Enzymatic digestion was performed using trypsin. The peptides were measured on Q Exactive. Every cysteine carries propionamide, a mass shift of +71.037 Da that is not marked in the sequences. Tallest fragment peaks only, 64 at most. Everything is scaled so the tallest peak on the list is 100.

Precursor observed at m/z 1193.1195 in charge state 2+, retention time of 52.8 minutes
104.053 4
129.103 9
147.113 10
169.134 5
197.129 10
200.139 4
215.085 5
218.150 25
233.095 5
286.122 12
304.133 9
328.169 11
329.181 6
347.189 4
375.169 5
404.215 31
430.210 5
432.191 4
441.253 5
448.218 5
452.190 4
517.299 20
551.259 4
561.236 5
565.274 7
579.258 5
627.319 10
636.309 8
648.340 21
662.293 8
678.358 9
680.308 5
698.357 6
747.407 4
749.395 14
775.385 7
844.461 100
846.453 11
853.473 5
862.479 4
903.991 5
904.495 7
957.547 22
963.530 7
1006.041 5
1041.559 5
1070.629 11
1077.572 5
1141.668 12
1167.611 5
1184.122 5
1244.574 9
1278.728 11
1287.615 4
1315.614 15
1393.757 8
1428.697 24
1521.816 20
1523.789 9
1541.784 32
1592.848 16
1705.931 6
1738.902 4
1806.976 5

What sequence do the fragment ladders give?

Precursor m/z = 1193.1195, charge = 2+, neutral mass = 2384.224 Da.

y series, reading in from the C-terminus, initial value water plus a proton (19.018):
y1 147.113: +128.095 = K
y2 218.150: +71.037 = A
y3 347.189: +129.039 = E
y4 404.215: +57.026 = G
y5 517.299: +113.084 = L/I
y6 648.340: +131.041 = M
y7 747.407: +99.067 = V
y8 844.461: +97.054 = P
y9 957.547: +113.086 = L/I
y10 1070.629: +113.082 = L/I
y11 1141.668: +71.039 = A
y12 1278.728: +137.060 = H
y13 1393.757: +115.029 = D
y? 1521.816: +128.059 = a mass that would fit Q, or A + G
y? 1592.848: +71.032 = A
y? 1705.931: +113.083 = L/I
y? 1806.976: +101.045 = T
Whole peptide (MH+) minus the last y ion: 578.26 = an unresolved gap

b series from the N-terminal end, starting value H+ (1.007):
b2 233.095: +232.088 = a mass that would fit M + T
b3 304.133: +71.038 = A
b4 375.169: +71.036 = A
b5 432.191: +57.022 = G
b6 579.258: +147.067 = F
b7 680.308: +101.050 = T
b? 1244.574: +564.266 = an unresolved gap
b? 1315.614: +71.040 = A
b? 1428.697: +113.083 = L/I
b? 1541.784: +113.087 = L/I

That gives [gap 232.088]AAGFTLA[gap 128.059]DHALLPVMLGEAK; these steps do not settle the rest. Each L may be isoleucine.

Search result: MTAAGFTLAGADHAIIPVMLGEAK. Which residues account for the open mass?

MT accounts for the 232.088 gap (calc. 232.088).
GA accounts for the 128.059 gap (calc. 128.059).
Peptide mass: 2384.223 Da (calculated).

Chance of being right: 0.99
Peak identities: 844.46 = y8+, 1541.78 = b16+, 404.22 = y4+, 218.15 = y2+, 1428.70 = b15+, 957.55 = y9+, 648.34 = y6+, 517.30 = y5+, 1521.82 = y15+, 1592.85 = y16+, 1315.61 = b14+, 1141.67 = y11+, 286.12 = b3-H2O+, 328.17 = internal PVM, 1070.63 = y10+, 1278.73 = y12+, 197.13 = internal PV, 147.11 = y1+, 627.32 = internal PVMLGE, 129.10 = y1-H2O+, 304.13 = b3+, 1244.57 = b13+, 1393.76 = y13+, 662.29 = b7-H2O+, 775.39 = b8-H2O+, 904.50 = y18++ iso1, 329.18 = y3-H2O+, 1705.93 = y17+, 903.99 = y18++, 1006.04 = y20++, 680.31 = b7+, 1184.12 = precursor-H2O++, 853.47 = y17++, 579.26 = b6+, 169.13 = internal PV-CO, 1041.56 = y21++, 441.25 = internal IPVM, 233.10 = b2+, 1806.98 = y18+, 215.09 = b2-H2O+, 375.17 = b4+, 1287.62 = a14+, 200.14 = y2-H2O+, 104.05 = imm M, 432.19 = b5+, 347.19 = y3+, 747.41 = y7+